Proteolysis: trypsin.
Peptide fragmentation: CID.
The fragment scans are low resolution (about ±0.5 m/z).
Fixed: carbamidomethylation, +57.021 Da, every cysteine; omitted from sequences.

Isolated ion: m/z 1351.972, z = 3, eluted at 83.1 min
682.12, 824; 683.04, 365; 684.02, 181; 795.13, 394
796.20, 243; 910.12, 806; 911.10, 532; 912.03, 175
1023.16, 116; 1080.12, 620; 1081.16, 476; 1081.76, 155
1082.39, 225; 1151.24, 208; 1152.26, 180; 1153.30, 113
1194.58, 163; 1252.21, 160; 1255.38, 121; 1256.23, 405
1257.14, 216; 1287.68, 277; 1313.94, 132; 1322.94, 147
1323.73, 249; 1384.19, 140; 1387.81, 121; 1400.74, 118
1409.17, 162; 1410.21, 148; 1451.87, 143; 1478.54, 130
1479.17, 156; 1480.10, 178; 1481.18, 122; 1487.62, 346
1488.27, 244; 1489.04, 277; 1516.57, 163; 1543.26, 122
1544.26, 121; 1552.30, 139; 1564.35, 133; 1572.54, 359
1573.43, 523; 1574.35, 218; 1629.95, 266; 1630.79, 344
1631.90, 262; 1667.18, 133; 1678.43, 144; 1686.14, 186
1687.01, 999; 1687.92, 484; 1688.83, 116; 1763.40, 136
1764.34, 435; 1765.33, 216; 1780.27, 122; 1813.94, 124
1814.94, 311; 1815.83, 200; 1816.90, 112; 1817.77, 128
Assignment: VTLITPSGKQ[+0.9840]EVECPDDQYILDAAEEAGIDLPYSCR
How sure: low, 55%
Could also be: VTLITPSGKQEVECPDDQ[+0.9840]YILDAAEEAGIDLPYSCR [very low, 10%]
The doubt is over which residue is modified.
Observed mass: 4052.894 Da
Labelled peaks (top candidate): y5 at 682.12 | y5 isotope at 683.04 | y6 at 795.13 | y6 isotope at 796.20 | y7 at 910.12 | y7 isotope at 911.10 | y8 at 1023.16 | y9 at 1080.12 | y9 isotope at 1081.16 | b19^2 at 1081.76 | y10 at 1151.24 | y10 isotope at 1152.26 | b21^2 at 1194.58 | b22^2 at 1252.21 | y22^2 at 1256.23 | b23^2 at 1287.68 | b24-18^2 at 1313.94 | b24^2 at 1322.94 | b25^2 at 1387.81 | y24^2 at 1400.74 | b26^2 at 1451.87 | b27-18^2 at 1478.54 | b27^2 at 1487.62 | b28^2 at 1516.57 | b29^2 at 1572.54 | b30^2 at 1629.95 | b31^2 at 1687.01